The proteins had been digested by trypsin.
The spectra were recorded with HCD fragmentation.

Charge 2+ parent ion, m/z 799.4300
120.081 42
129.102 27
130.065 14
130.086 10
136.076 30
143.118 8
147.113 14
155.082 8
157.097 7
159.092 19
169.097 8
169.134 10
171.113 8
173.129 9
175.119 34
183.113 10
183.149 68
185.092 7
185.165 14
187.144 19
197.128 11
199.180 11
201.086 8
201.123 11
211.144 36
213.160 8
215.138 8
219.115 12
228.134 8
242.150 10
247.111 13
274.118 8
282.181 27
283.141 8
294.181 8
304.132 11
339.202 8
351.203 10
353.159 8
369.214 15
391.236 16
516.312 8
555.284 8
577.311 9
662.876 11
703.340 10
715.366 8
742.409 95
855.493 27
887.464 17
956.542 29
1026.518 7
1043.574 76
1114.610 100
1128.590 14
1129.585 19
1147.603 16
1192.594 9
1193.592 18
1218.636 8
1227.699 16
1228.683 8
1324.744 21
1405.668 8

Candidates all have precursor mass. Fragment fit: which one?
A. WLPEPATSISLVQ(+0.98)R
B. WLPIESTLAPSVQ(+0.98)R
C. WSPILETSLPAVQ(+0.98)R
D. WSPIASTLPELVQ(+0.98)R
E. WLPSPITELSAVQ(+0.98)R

Option D. Totals of matched b and y ions: 2 for A, 1 for B, 6 for C, 11 for D and 2 for E.

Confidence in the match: high, 99%
Annotated peaks: 175.119 = y1+, 516.312 = y4+, 742.409 = y6+, 855.493 = y7+, 956.542 = y8+, 1043.574 = y9+, 1114.610 = y10+, 1227.699 = y11+, 1324.744 = y12+, 662.876 = y12++, 274.118 = b2+, 353.159 = b3-H2O+, 282.181 = internal-PIA, 369.214 = internal-SPIA, 159.092 = immonium W